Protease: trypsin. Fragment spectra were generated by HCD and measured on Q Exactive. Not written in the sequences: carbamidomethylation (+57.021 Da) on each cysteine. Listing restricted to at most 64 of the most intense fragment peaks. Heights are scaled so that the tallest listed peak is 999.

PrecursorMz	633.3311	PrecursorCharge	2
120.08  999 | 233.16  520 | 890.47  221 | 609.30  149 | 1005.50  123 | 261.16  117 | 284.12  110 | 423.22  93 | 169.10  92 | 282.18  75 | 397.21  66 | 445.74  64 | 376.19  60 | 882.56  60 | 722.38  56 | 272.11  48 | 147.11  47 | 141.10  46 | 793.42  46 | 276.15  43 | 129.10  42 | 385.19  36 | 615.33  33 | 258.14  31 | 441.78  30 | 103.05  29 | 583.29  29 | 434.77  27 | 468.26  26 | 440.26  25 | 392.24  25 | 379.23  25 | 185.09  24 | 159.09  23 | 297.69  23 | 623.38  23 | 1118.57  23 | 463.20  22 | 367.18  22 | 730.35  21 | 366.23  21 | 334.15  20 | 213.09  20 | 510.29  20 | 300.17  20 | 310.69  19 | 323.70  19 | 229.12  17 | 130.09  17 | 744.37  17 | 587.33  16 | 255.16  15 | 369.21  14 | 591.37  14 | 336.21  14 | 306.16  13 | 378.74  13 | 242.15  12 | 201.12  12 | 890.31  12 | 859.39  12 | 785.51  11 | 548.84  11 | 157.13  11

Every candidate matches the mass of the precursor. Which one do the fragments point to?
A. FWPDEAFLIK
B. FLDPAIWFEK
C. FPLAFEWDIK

B, i.e. FLDPAIWFEK. Count the b and y ions that match: 3 for A, 12 for B and 2 for C.

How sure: very high
Peak identities: 147.11 [y1], 276.15 [y2], 423.22 [y3], 609.30 [y4], 722.38 [y5], 793.42 [y6], 890.47 [y7], 445.74 [y7++], 1005.50 [y8], 1118.57 [y9], 261.16 [b2], 376.19 [b3], 129.10 [y1-H2O], 130.09 [y1-NH3], 258.14 [y2-H2O], 233.16 [a2], 141.10 [int(PA-CO)], 169.10 [int(PA)], 185.09 [int(DP-CO)], 201.12 [int(LD-CO)], 213.09 [int(DP)], 229.12 [int(LD)], 282.18 [int(PAI)], 284.12 [int(DPA)], 300.17 [int(IW)], 306.16 [int(WF-CO)], 334.15 [int(WF)], 397.21 [int(LDPA)], 463.20 [int(WFE)], 468.26 [int(PAIW)], 615.33 [int(PAIWF)], 744.37 [int(PAIWFE)], 120.08 [Imm-F], 159.09 [Imm-W]